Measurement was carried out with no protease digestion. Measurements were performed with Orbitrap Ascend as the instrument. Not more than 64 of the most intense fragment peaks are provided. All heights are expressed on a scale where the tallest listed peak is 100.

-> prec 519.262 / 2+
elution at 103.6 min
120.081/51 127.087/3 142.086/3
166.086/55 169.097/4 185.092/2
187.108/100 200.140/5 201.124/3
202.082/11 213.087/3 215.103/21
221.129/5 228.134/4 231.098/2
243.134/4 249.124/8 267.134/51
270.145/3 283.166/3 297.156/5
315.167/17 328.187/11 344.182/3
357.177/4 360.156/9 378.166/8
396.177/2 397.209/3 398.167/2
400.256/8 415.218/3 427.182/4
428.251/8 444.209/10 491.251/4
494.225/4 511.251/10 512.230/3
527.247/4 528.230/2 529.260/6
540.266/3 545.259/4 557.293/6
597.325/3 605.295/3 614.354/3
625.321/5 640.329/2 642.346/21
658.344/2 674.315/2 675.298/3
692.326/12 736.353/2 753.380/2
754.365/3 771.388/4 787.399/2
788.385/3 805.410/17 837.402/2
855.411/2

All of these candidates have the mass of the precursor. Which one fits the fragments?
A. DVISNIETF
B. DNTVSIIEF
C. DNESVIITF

The answer is A, DVISNIETF. How many b and y ions match? 9 for A, 1 for B and 3 for C.

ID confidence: almost certain, 99%
Assignments: 120.08 imm(F) | 166.09 y1+ | 187.11 a2+ | 200.14 internal-NI-CO | 201.12 internal-IS | 202.08 internal-SN | 213.09 internal-ET-H2O | 215.10 b2+ | 228.13 internal-NI | 231.10 internal-ET | 243.13 internal-IE | 249.12 y2-H2O+ | 267.13 y2+ | 297.16 internal-ISN-H2O | 315.17 internal-ISN | 328.19 b3+ | 344.18 internal-IET | 357.18 internal-NIE | 378.17 y3-H2O+ | 396.18 y3+ | 397.21 b4-H2O+ | 415.22 b4+ | 428.25 internal-ISNI | 444.21 internal-SNIE | 491.25 y4-H2O+ | 511.25 b5-H2O+ | 512.23 b5-NH3+ | 529.26 b5+ | 605.30 y5-H2O+ | 614.35 a6+ | 625.32 b6-NH3+ | 642.35 b6+ | 692.33 y6-H2O+ | 753.38 b7-H2O+ | 754.37 b7-NH3+ | 771.39 b7+ | 805.41 y7-H2O+ | 855.41 b8-NH3+